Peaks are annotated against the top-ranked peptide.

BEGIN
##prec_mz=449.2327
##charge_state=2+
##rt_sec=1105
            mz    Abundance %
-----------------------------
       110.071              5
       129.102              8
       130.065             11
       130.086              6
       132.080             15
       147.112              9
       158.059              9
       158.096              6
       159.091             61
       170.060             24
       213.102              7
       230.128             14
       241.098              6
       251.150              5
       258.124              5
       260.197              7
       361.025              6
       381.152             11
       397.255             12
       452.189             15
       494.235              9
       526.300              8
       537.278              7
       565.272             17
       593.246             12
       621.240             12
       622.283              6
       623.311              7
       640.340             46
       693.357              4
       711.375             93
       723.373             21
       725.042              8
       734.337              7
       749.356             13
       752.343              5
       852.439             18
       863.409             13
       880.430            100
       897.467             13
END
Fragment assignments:
| m/z | ion |
|---|---|
| 711.375 | y6 |
| 159.091 | imm W |
| 640.340 | y5 |
| 452.189 | int ANEH |
| 230.128 | a2 |
| 621.240 | b5-NH3 |
| 397.255 | y3 |
| 381.152 | int NEH |
| 494.235 | int NEHL |
| 147.112 | y1 |
| 129.102 | y1-H2O |
| 526.300 | y4 |
| 623.311 | y5-NH3 |
| 260.197 | y2 |
| 130.086 | y1-NH3 |
| 110.071 | imm H |
| 258.124 | b2 |
| 251.150 | int HL |
Best candidate: WANEHLK (prob. 0.99)
Molecular formula: C41H60N12O11
Monoisotopic mass: 896.4505 Da
Share of listed intensity explained: 50%
Neutral mass: 896.451 Da
Residues the ladder does not order: none

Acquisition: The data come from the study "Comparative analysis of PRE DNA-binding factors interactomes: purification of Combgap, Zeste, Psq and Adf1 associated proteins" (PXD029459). The sample was prepared from Drosophila melanogaster. Affinity purification coupled to mass spectrometry was used to identify proteins associated with four Polycomb Response Element DNA-binding factors (Combgap, Psq, Zeste and Adf1) in Drosophila. Nuclear extracts from S2 cells were immunoprecipitated with polyclonal antibodies against each factor or with non-immune rabbit IgG as a control, each in triplicate. Cleaved with trypsin. Mass spectrometer: Orbitrap Fusion Lumos.